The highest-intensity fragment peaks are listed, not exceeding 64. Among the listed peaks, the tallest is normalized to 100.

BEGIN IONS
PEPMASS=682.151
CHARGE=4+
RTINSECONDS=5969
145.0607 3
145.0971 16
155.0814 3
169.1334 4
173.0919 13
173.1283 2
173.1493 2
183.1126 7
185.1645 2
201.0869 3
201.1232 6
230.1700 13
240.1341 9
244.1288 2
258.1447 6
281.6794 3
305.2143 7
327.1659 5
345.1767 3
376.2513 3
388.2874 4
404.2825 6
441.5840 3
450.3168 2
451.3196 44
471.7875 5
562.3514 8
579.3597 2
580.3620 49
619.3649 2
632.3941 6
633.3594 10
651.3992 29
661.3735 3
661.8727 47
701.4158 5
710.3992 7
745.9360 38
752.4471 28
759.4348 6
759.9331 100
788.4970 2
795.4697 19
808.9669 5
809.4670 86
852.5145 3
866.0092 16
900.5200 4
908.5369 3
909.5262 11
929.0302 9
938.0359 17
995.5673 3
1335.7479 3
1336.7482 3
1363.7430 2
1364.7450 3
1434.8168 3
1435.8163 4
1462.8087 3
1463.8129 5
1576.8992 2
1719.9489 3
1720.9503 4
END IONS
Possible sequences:
1) [TMTpro]-VLDRPGPPEGPVVISGVTAEK[TMTpro] (prob. 99%)
PTMs: a TMTpro tag on the N-terminus and a TMTpro tag on K21
Molecular formula: C110[13C]14H207N27[15N]4O36
Monoisotopic mass: 2724.5671 Da
Cleavages seen: 16 of 20
From protein: Titin (TTN, Q8WZ42)
Protein positions: 23560-23580
Observed mass: 2724.575 Da
Order not fixed by the main ion series: L2-D3, P5-G6, P7-E9
Annotation: 451.3196 [y1] | 580.3620 [y2] | 651.3992 [y3] | 752.4471 [y4] | 908.5369 [y6] | 995.5673 [y7] | 404.2825 [b1] | 632.3941 [b3] | 788.4970 [b4] | 471.7875 [b6(2+)] | 633.3594 [b9(2+)] | 661.8727 [b10(2+)] | 710.3992 [b11(2+)] | 759.9331 [b12(2+)] | 809.4670 [b13(2+)] | 866.0092 [b14(2+)] | 909.5262 [b15(2+)] | 938.0359 [b16(2+)] | 562.3514 [y2-H2O] | 281.6794 [y2-H2O(2+)] | 900.5200 [b15-H2O(2+)] | 929.0302 [b16-H2O(2+)] | 145.0607 [internal SG] | 145.0971 [internal TA-CO] | 155.0814 [internal PG] | 173.0919 [internal TA] | 173.1283 [internal IS-CO] | 183.1126 [internal IS-H2O] | 201.0869 [internal AE] | 201.1232 [internal IS] | 240.1341 [internal ISG-H2O] | 244.1288 [internal SGV] | 258.1447 [internal ISG] | 345.1767 [internal SGVT] | 305.2143 [tag ion]

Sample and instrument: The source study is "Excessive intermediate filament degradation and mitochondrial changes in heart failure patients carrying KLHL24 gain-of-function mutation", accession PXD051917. organism=Homo sapiens. Digestion protease: trypsin. MS instrument: Orbitrap Exploris 480 | fragmentation: HCD.